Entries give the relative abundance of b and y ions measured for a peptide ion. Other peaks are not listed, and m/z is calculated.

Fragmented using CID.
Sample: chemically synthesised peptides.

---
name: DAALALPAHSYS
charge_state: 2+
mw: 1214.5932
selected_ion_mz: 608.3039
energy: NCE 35
m_z: [187.071,258.108,269.113,371.193,442.230,474.251,479.753,493.204,515.272,550.790,555.314,564.241,661.294,723.404,774.378,845.415,860.462,947.495,958.499,1029.536,1110.558]
ab: [30,160,20,180,330,20,40,20,60,30,999,20,839,10,460,430,20,40,80,20,60]
ion: ["b(2)","b(3)","y(2)","b(4)","b(5)","b(10)(2+)","y(9)(2+)","y(4)","y(10)(2+)","y(11)(2+)","b(6)","y(5)","y(6)","b(8)","y(7)","y(8)","b(9)","b(10)","y(9)","y(10)","b(11)"]

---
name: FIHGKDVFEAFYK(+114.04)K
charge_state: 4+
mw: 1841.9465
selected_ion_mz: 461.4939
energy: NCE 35
m_z: [147.113,184.776,199.613,233.459,233.799,261.160,276.661,292.171,315.504,349.685,350.195,358.519,382.538,385.713,389.251,398.219,399.219,420.880,431.221,450.235,455.240,472.753,482.586,485.575,523.769,528.272,537.274,552.314,565.967,566.288,573.303,583.335,646.327,694.864,698.362,699.382,723.375,727.859,770.420,797.430,899.462]
ab: [20,30,40,160,30,70,110,30,10,60,160,90,150,60,220,80,120,20,20,310,30,90,40,10,100,999,200,480,70,110,759,30,250,20,10,110,10,20,40,20,10]
ion: ["y(1)","y(3)(3+)","b(3)(2+)","b(6)(3+)","y(4)(3+)","b(2)","y(3)(2+)","b(5)(2+)","b(8)(3+)","b(6)(2+)","y(4)(2+)","b(9)(3+)","y(8)(3+)","y(5)(2+)","y(2)","b(3)","b(7)(2+)","y(9)(3+)","b(11)(3+)","y(6)(2+)","b(4)","b(8)(2+)","y(11)(3+)","b(12)(3+)","y(7)(2+)","y(12)(3+)","b(9)(2+)","y(3)","y(13)(3+)","b(13)(3+)","y(8)(2+)","b(5)","b(11)(2+)","y(10)(2+)","b(6)","y(4)","y(11)(2+)","b(12)(2+)","y(5)","b(7)","y(6)"]

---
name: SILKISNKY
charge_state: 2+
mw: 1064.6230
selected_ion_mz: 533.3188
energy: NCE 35
m_z: [182.081,201.123,310.176,312.671,314.207,376.719,424.219,433.261,442.302,442.782,489.803,511.251,555.386,624.335,642.419,752.430,756.461,865.514,884.556]
ab: [175,687,200,37,225,125,350,999,137,387,137,662,437,999,237,724,312,961,400]
ion: ["y(1)","b(2)","y(2)","y(5)(2+)","b(3)","y(6)(2+)","y(3)","y(7)(2+)","b(4)","b(8)(2+)","y(8)(2+)","y(4)","b(5)","y(5)","b(6)","y(6)","b(7)","y(7)","b(8)"]

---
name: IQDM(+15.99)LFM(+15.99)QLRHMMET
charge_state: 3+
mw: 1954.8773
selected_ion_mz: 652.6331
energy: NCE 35
m_z: [242.150,357.177,511.189,523.250,596.767,617.296,670.301,723.355,726.843,788.875,800.361,804.349,854.396,857.875,918.917,921.904,1192.527]
ab: [70,10,10,10,50,50,40,40,50,60,90,20,70,999,120,160,10]
ion: ["b(2)","b(3)","y(4)","y(8)(2+)","y(9)(2+)","b(5)","y(10)(2+)","b(11)(2+)","y(11)(2+)","b(12)(2+)","y(12)(2+)","y(6)","b(13)(2+)","y(13)(2+)","b(14)(2+)","y(14)(2+)","y(9)"]

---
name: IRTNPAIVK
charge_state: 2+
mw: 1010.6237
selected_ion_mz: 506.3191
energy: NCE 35
m_z: [147.113,246.181,270.192,291.672,327.190,359.265,383.732,430.302,433.266,449.777,485.283,527.355,582.336,641.398,653.373,742.446,766.457,865.525]
ab: [40,240,20,50,120,60,210,20,100,90,250,40,20,20,320,60,999,509]
ion: ["y(1)","y(2)","b(2)","b(5)(2+)","b(6)(2+)","y(3)","b(7)(2+)","y(4)","b(8)(2+)","y(8)(2+)","b(4)","y(5)","b(5)","y(6)","b(6)","y(7)","b(7)","b(8)"]

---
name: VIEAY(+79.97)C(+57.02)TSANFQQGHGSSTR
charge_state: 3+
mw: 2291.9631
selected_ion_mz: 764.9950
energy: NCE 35
m_z: [342.202,351.170,413.239,415.199,479.228,507.252,552.763,609.784,644.311,645.303,656.269,688.819,701.333,739.343,816.300,819.358,829.391,893.866,917.347,922.377,940.873,957.450,965.893,976.391,1004.379,1040.913,1075.417,1097.455,1189.459,1218.561]
ab: [60,20,30,30,30,30,80,210,10,180,80,519,50,190,20,370,30,20,30,20,470,40,10,999,20,669,50,50,10,10]
ion: ["b(3)","y(7)(2+)","b(4)","y(8)(2+)","y(9)(2+)","y(5)","y(10)(2+)","y(11)(2+)","y(6)","y(12)(2+)","b(5)","y(13)(2+)","y(7)","y(14)(2+)","b(6)","y(15)(2+)","y(8)","b(15)(2+)","b(7)","b(16)(2+)","y(16)(2+)","y(9)","b(17)(2+)","y(17)(2+)","b(8)","y(18)(2+)","b(9)","y(19)(2+)","b(10)","y(11)"]

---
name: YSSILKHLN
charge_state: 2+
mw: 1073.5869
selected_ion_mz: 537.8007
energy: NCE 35
m_z: [246.145,251.103,312.695,338.135,346.703,383.204,412.753,415.232,451.219,456.269,471.774,511.299,564.303,624.383,692.398,737.467,824.499,829.457,911.531,942.541]
ab: [90,180,20,40,40,180,340,110,50,120,999,539,60,599,80,130,280,80,50,90]
ion: ["y(2)","b(2)","y(5)(2+)","b(3)","b(6)(2+)","y(3)","y(7)(2+)","b(7)(2+)","b(4)","y(8)(2+)","b(8)(2+)","y(4)","b(5)","y(5)","b(6)","y(6)","y(7)","b(7)","y(8)","b(8)"]

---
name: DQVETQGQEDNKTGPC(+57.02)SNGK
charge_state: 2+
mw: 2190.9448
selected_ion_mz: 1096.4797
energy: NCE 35
m_z: [343.161,405.209,472.204,565.240,573.251,589.267,662.293,719.314,737.326,758.332,814.363,820.362,860.881,886.390,894.379,948.457,974.937,1015.433,1023.427,1038.966,1062.500,1130.460,1177.527,1306.569,1372.598,1434.628,1473.645,1491.649,1530.667,1720.755,1787.750,1849.798]
ab: [40,70,40,40,40,50,110,180,10,20,20,679,380,160,30,180,90,230,120,410,999,70,200,250,20,80,230,370,190,60,20,80]
ion: ["b(3)","y(4)","b(4)","y(5)","b(5)","y(11)(2+)","y(6)","y(7)","b(13)(2+)","b(7)","b(15)(2+)","y(8)","y(16)(2+)","b(8)","b(16)(2+)","y(9)","y(18)(2+)","b(9)","b(19)(2+)","y(19)(2+)","y(10)","b(10)","y(11)","y(12)","b(12)","y(13)","b(13)","y(14)","b(14)","y(16)","b(16)","y(17)"]

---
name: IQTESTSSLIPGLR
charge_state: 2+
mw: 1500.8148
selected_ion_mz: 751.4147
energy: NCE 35
m_z: [242.150,345.224,442.277,472.240,555.361,559.272,580.320,630.843,660.320,668.445,694.873,842.509,943.557,947.468,1030.589,1060.552,1159.632,1260.679,1327.710]
ab: [20,10,999,20,150,10,10,40,10,40,20,60,20,80,30,430,20,100,30]
ion: ["b(2)","y(3)","y(4)","b(4)","y(5)","b(5)","y(11)(2+)","y(12)(2+)","b(6)","y(6)","y(13)(2+)","y(8)","y(9)","b(9)","y(10)","b(10)","y(11)","y(12)","b(13)"]

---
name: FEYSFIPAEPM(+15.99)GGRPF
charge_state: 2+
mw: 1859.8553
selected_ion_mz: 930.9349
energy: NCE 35
m_z: [277.118,440.182,537.755,594.298,674.282,777.371,787.366,792.879,906.414,955.456,977.451,1074.504,1084.499,1187.588,1334.656,1421.688,1598.731]
ab: [10,40,10,10,50,160,270,30,40,20,10,999,70,100,10,10,10]
ion: ["b(2)","b(3)","y(10)(2+)","y(11)(2+)","b(5)","y(7)","b(6)","y(14)(2+)","y(8)","b(8)","y(9)","y(10)","b(9)","y(11)","y(12)","y(13)","b(14)"]

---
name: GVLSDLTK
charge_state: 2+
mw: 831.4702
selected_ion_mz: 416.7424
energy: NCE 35
m_z: [157.097,248.160,270.181,338.697,357.213,388.232,476.271,563.304,585.324,676.388,686.372]
ab: [210,10,100,170,20,20,40,310,20,999,20]
ion: ["b(2)","y(2)","b(3)","y(6)(2+)","b(4)","y(7)(2+)","y(4)","y(5)","b(6)","y(6)","b(7)"]

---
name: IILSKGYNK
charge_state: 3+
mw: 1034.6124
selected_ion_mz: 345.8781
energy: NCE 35
m_z: [131.081,305.171,388.239,405.229,424.219,445.261,461.771,481.241,609.336,696.367]
ab: [33,33,115,852,16,16,999,246,147,131]
ion: ["y(2)(2+)","y(5)(2+)","b(7)(2+)","y(7)(2+)","y(3)","b(8)(2+)","y(8)(2+)","y(4)","y(5)","y(6)"]

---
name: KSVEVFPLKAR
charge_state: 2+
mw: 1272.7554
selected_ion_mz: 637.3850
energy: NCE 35
m_z: [216.134,246.156,272.160,292.698,315.203,366.232,374.251,415.766,444.245,480.287,487.335,514.811,529.821,543.314,550.329,573.338,584.388,690.382,731.456,787.435,830.525,900.519,959.567,1028.614,1058.636,1099.651,1145.668]
ab: [20,30,10,30,40,30,30,40,70,100,30,20,250,160,20,869,839,170,999,10,549,30,460,20,230,50,290]
ion: ["b(2)","y(2)","b(5)(2+)","y(5)(2+)","b(3)","y(6)(2+)","y(3)","y(7)(2+)","b(4)","y(8)(2+)","y(4)","b(9)(2+)","y(9)(2+)","b(5)","b(10)(2+)","y(10)(2+)","y(5)","b(6)","y(6)","b(7)","y(7)","b(8)","y(8)","b(9)","y(9)","b(10)","y(10)"]

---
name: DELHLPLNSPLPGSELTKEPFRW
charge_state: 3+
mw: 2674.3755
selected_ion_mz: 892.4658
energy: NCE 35
m_z: [495.220,605.319,608.304,723.872,734.362,735.883,828.941,862.457,872.457,929.478,932.484,963.505,1019.516,1034.547,1036.039,1076.589,1091.089,1159.618,1229.652,1446.738]
ab: [90,80,160,110,40,20,20,20,30,20,20,30,20,999,140,10,170,20,40,50]
ion: ["b(4)","y(4)","b(5)","y(12)(2+)","y(5)","b(14)(2+)","y(14)(2+)","y(6)","y(15)(2+)","y(16)(2+)","b(8)","y(7)","b(9)","y(18)(2+)","b(19)(2+)","y(8)","y(19)(2+)","y(20)(2+)","b(11)","y(12)"]